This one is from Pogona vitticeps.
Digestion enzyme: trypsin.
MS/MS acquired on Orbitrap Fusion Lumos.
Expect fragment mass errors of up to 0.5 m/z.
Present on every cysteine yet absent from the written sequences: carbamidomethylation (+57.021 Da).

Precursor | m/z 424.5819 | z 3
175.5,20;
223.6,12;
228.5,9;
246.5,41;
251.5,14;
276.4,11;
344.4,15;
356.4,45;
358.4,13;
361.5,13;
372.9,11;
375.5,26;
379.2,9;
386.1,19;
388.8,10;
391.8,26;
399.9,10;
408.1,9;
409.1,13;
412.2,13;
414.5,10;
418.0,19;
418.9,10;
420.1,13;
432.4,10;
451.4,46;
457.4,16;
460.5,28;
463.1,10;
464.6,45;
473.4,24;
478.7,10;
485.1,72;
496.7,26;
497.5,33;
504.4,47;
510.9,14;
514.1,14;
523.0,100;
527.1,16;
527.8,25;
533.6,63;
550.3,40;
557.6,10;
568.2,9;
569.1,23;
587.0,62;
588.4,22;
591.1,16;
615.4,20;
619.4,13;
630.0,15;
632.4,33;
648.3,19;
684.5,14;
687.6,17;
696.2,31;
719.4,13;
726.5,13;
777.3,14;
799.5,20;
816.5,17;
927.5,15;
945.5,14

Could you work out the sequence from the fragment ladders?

The precursor's neutral mass is 1270.724 Da, given m/z 424.5819 and charge 3+.

From the C-terminus, the y series, with water plus one proton (19.018) as its origin:
y1 175.5: +156.5 = R
y2 246.5: +71.0 = A
y3 361.5: +115.0 = D
y4 460.5: +99.0 = V
y5 588.4: +127.9 = K/Q
y6 687.6: +99.2 = V
y7 816.5: +128.9 = E
Remainder from the last y ion to MH+: 455.2 = a gap that this step does not resolve

These singly charged ions give only part of the sequence: <455.2>EV(K/Q)VDAR.

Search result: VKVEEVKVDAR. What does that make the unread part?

VKVE accounts for the 455.2 gap (calc. 455.274).
Its calculated mass is 1270.725 Da, and the precursor gives 1270.724.

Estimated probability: 0.99
Ions assigned: 175.5 [y1], 228.5 [b2 or y2-H2O], 246.5 [y2], 344.4 [y6^2 or y3-NH3], 361.5 [y3], 409.1 [y7^2], 460.5 [y4], 473.4 [y8^2], 514.1 [b9^2 or y9-H2O^2], 523.0 [y9^2], 587.0 [y10^2], 588.4 [y5], 687.6 [y6], 816.5 [y7]